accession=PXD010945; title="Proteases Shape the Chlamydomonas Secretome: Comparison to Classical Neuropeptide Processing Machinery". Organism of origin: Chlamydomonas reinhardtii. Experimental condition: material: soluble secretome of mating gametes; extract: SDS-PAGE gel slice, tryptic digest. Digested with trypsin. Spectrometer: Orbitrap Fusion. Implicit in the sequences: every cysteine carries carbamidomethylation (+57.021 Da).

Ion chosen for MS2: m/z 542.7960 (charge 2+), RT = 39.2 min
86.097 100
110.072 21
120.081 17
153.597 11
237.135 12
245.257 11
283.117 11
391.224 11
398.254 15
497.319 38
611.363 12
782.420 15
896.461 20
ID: RVAAVNGNNLG (0.99)
Mods: none; Calculated monoisotopic mass: 1083.5785 Da; Matched intensity: 68%; Bond coverage: 5 of 10; From protein: glutathione transferase (CHLRE_17g742450v5, A0A2K3CRT9); Taxon: Chlamydomonas reinhardtii; Order taken from the database: R1-A4, G7-N8, L10-G11
Peaks accounted for: 86.097 [L/I immonium], 398.254 [b4], 497.319 [b5], 611.363 [b6], 782.420 [b8], 896.461 [b9]